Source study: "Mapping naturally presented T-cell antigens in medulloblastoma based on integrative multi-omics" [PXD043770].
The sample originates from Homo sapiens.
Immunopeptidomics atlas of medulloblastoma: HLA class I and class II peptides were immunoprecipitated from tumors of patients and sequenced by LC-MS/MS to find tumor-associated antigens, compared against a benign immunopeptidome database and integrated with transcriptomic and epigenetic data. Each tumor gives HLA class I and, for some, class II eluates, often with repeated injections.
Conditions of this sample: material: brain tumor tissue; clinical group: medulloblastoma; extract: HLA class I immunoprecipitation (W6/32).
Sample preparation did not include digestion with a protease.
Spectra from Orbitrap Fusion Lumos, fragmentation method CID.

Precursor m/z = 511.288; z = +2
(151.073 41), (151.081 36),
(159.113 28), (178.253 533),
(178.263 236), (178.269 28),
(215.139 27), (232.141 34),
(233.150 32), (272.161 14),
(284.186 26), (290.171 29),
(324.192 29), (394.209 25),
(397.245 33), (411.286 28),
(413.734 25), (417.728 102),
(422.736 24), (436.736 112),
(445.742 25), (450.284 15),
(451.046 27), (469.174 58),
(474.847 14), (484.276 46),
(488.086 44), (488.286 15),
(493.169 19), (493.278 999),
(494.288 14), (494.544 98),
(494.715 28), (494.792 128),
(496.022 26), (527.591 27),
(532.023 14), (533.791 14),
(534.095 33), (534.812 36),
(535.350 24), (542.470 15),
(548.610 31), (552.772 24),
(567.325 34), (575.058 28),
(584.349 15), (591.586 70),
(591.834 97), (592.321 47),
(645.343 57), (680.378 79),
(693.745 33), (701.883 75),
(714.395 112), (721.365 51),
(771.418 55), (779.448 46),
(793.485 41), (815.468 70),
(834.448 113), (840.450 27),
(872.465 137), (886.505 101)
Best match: EIVRSFGTL, confident, 99%
Modifications: none
Molecular formula: C46H76N12O14
Calculated mass: 1020.5604 Da
Cleavages seen: 5 of 8
Protein: Glutamate carboxypeptidase 2 (FOLH1, Q04609)
Location: 397-405
Species: Homo sapiens
Neutral mass: 1020.561 Da
Residues the ladder does not order: E1-I2, R4-F6
Peaks accounted for: a2 215.139, y2 233.150, y3-H2O 272.161, y3 290.171, b3-H2O 324.192, b8-H2O^2+ 436.736, b8^2+ 445.742, b5-H2O 567.325, y6 680.378, b6-H2O 714.395, b7-H2O 771.418, y7 779.448, b8-H2O 872.465